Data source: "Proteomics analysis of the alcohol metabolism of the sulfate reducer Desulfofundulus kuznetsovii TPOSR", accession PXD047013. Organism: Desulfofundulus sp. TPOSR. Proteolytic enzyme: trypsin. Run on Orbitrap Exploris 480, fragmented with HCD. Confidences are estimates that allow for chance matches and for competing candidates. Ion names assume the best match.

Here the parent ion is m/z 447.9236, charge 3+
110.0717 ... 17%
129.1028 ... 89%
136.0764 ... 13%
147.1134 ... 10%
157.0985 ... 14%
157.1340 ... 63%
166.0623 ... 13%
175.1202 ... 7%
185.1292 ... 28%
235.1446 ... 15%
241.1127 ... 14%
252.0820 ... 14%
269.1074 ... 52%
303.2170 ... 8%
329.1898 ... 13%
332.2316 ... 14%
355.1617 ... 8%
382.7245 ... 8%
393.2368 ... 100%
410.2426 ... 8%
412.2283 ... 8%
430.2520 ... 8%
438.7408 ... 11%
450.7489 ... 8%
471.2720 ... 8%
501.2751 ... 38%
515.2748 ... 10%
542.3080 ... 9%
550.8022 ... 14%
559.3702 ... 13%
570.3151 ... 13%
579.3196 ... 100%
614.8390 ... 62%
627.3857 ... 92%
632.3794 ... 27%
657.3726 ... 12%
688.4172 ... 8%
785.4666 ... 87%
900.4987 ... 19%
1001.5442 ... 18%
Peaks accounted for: {"579.3196": "y10^2", "393.2368": "y6^2", "129.1028": "y1-18", "785.4666": "y6", "157.1340": "a2", "614.8390": "y11^2", "501.2751": "y8^2", "185.1292": "b2", "900.4987": "y7", "1001.5442": "y8", "157.0985": "GV internal", "570.3151": "y10-18^2", "559.3702": "y4", "147.1134": "y1", "542.3080": "EQKR internal", "688.4172": "y5", "450.7489": "y7^2", "355.1617": "PEQ internal", "303.2170": "y2"}
Best hit: LAGVTDPEQKRK, 99%
Explained intensity: 65%; Bond coverage: 9 of 11; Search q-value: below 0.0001; Neutral mass: 1340.749 Da; Residues the ladder does not order: G3-V4, Q9-K10